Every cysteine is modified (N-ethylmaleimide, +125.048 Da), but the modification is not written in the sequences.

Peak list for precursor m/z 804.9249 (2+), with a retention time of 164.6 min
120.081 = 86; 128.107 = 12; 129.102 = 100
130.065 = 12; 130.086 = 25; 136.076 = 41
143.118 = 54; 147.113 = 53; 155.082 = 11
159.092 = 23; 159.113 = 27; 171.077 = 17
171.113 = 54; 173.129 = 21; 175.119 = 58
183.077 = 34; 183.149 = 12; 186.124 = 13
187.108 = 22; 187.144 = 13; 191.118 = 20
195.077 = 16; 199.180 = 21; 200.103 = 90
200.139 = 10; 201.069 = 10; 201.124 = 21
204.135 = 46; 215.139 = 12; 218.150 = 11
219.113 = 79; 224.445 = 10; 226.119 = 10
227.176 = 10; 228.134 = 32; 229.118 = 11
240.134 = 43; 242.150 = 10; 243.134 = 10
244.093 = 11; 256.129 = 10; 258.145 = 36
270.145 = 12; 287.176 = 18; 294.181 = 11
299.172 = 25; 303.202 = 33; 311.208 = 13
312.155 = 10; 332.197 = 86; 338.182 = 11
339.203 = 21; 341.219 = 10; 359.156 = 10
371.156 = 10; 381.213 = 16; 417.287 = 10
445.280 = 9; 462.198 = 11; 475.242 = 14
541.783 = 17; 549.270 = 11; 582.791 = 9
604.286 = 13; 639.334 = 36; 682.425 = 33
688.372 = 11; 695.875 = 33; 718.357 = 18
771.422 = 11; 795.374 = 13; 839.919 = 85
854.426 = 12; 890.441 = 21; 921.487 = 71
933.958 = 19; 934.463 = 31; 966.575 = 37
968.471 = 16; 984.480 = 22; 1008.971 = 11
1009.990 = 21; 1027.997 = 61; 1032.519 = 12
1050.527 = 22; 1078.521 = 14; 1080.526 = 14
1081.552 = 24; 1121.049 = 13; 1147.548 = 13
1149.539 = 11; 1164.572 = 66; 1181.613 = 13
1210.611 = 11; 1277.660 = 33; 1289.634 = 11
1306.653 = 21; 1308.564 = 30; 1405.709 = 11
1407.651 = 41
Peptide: FAIINEPFKMDVGK (very strong, 99%)
PTMs: none
Calculated monoisotopic mass: 1607.8382 Da
Intensity explained: 38%
Matched peaks: 129.102 is y1-H2O, 120.081 is imm F, 332.197 is b3, 219.113 is b2, 921.487 is y8, 1164.572 is y10, 147.113 is y1, 204.135 is y2, 639.334 is y11++, 1277.660 is y11, 695.875 is y12++, 303.202 is y3, 130.086 is y1-NH3, 187.108 is y2-NH3, 1050.527 is y9, 1306.653 is b11, 191.118 is a2, 718.357 is int PFKMDV, 1147.548 is y10-NH3, 186.124 is y2-H2O, 1032.519 is y9-H2O, 1405.709 is b12, 1289.634 is b11-NH3, 688.372 is b6, 549.270 is y5, 417.287 is a4, 341.219 is int IIN, 445.280 is b4, 582.791 is y10++

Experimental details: The material is from Drosophila melanogaster. Experimental condition: strain: S2R+; material: cells; genotype: control knockdown (lacZ dsRNA). Digestion of the proteins employed trypsin. Fragment spectra were generated by HCD and measured on Q Exactive Plus.